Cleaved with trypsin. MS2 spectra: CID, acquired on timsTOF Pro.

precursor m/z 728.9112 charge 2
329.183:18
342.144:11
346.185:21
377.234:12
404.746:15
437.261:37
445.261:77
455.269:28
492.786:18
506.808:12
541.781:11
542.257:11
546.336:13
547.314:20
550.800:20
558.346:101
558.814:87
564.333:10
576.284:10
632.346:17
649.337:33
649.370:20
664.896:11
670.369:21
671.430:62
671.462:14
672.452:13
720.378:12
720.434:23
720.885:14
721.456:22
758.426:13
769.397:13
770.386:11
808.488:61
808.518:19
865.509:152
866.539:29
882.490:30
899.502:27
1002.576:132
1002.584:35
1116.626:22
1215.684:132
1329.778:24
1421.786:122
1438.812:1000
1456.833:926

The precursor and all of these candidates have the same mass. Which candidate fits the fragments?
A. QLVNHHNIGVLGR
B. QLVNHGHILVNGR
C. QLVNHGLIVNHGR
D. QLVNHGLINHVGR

B, peptide QLVNHGHILVNGR. Matched b and y fragment ions: 5 for A, 12 for B, 8 for C and 8 for D.

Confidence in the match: very high, 99%
Assignments: y3 (346.185), y7(2+) (404.746), b4-18 (437.261), y4 (445.261), b4 (455.269), b10-18(2+) (547.314), y5 (558.346), y10(2+) (558.814), b6 (649.337), y12(2+) (664.896), y6 (671.430), b7-17 (769.397), y7 (808.488), y8 (865.509), b8 (899.502), y9 (1002.576), y10 (1116.626), y11 (1215.684), p (1456.833)